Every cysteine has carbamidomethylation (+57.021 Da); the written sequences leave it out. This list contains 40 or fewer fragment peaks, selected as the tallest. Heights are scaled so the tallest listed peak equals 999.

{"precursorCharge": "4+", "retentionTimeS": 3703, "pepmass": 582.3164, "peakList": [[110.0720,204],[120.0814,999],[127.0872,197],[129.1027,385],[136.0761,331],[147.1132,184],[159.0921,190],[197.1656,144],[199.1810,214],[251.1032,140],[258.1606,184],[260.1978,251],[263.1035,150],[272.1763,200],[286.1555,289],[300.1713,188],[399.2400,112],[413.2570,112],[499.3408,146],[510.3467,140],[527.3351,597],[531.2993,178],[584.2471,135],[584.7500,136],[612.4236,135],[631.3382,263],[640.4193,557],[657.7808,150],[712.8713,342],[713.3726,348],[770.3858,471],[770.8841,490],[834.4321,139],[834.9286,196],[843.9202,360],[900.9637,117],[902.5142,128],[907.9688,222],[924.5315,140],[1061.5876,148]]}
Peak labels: Imm-H = 110.0720; Imm-F = 120.0814; y1-H2O = 129.1027; Imm-Y = 136.0761; y1 = 147.1132; Imm-W = 159.0921; internal VW-CO = 258.1606; y2 = 260.1978; internal FD = 263.1035; internal WL-CO = 272.1763; internal VW = 286.1555; internal WL = 300.1713; internal VWL = 399.2400; internal WLL = 413.2570; a4 = 499.3408; b4 = 527.3351; y8^2+ = 531.2993; a5 = 612.4236; y10^2+ = 631.3382; b5 = 640.4193; y11^2+ = 712.8713; y11^2+ isotope = 713.3726; y12^2+ = 770.3858; y12^2+ isotope = 770.8841; y13^2+ = 843.9202; b7 = 902.5142; y7 = 924.5315; y8 = 1061.5876
Best hit: KVWLLFDYAEHDLWHIIK
Certainty: secure, 99%
Chemical formula: C115H164N26O26
Calculated monoisotopic mass: 2325.2310 Da
Precursor mass error: +2.4 ppm
Share of listed intensity explained: 81%
Cleavages seen: 9 of 17
Observed mass: 2325.236 Da
Residues whose order the peaks leave open: K1-L4, A9-E10, D12-I16

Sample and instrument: The sample derives from Homo sapiens. The digestion used trypsin. Precursors were fragmented using HCD.